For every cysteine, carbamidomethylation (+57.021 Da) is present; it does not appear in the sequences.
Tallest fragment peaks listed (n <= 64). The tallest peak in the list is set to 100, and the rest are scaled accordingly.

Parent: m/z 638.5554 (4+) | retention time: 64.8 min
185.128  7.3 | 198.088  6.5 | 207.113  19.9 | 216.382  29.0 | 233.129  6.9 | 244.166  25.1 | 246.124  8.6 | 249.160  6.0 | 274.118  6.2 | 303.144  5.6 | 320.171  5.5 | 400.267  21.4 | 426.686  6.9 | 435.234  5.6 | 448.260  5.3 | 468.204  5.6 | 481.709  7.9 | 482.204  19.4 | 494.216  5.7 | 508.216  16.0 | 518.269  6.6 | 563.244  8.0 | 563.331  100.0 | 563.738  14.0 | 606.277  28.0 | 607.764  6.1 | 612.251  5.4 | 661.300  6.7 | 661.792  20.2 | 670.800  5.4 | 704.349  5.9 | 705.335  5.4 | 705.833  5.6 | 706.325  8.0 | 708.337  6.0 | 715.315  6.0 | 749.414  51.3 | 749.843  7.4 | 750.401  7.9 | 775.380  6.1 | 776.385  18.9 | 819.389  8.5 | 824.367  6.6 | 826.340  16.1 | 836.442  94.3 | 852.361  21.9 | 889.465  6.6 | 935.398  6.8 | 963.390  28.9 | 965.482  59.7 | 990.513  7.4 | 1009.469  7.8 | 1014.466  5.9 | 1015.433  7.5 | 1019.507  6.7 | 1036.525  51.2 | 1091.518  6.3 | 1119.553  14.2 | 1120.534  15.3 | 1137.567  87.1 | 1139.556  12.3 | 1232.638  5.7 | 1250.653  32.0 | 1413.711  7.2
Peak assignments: y2 (244.166), y3 (400.267), y4 (563.331), y5 (749.414), y6 (836.442), y7 (965.482), y8 (1036.525), y9 (1137.567), y10 (1250.653), y11 (1413.711), y9-H2O (1119.553), y9-NH3 (1120.534), y10-H2O (1232.638), int SW-CO (246.124), int SW (274.118), int YR (320.171)
Peptide candidates:
#1 SAQSFEHVDHYLTAESWYRPK (secure)
Mods: none
Chemical formula: C116H163N31O35
Calculated monoisotopic mass: 2550.1928 Da
Precursor error: -0.1 ppm
Share of listed intensity explained: 55%
Cleavages seen: 10 of 20
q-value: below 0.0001
Protein's organism: Streptococcus mutans
Observed mass: 2550.192 Da
Order not shown by the fragments: S1-H10, P20-K21

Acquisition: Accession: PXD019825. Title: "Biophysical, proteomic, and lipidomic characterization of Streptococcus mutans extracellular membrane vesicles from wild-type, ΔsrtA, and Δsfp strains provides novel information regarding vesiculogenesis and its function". organism=Streptococcus mutans serotype C. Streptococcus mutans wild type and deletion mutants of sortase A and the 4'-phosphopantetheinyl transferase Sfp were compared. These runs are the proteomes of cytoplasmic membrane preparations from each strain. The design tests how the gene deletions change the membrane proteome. Sample conditions: material: cytoplasmic membrane; medium: Terleckyj defined medium; genotype: srtA deletion. Proteins were proteolysed with trypsin. The peptides were measured on Q Exactive HF.